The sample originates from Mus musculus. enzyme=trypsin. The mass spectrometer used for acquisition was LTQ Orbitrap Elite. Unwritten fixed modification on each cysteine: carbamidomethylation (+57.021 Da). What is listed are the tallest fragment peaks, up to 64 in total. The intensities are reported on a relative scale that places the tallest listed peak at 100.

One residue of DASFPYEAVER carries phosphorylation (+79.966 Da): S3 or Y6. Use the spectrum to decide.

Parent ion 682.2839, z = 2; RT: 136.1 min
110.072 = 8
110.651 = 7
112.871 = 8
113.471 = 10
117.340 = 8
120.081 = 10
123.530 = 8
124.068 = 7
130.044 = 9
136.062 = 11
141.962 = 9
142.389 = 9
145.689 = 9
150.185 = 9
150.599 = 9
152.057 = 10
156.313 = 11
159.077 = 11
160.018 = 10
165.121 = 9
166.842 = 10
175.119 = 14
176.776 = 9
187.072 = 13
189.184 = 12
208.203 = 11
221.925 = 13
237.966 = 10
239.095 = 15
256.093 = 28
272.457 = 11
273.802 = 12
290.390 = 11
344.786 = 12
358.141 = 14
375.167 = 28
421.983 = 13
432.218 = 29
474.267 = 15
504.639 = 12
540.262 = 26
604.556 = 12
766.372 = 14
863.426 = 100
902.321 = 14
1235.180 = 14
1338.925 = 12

The signal assigned to y7^2 at 432.218, y6 at 766.372 and y7 at 863.426 is compatible with S3 and not with Y6. The modified site is S3, giving DAS[Phospho]FPYEAVER.

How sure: confident, 99%
Fragment ions:
175.119  y1
474.267  y4
766.372  y6
863.426  y7
432.218  y7^2
187.072  b2
540.262  y9-98^2
256.093  b3-98
159.077  a2
120.081  immonium F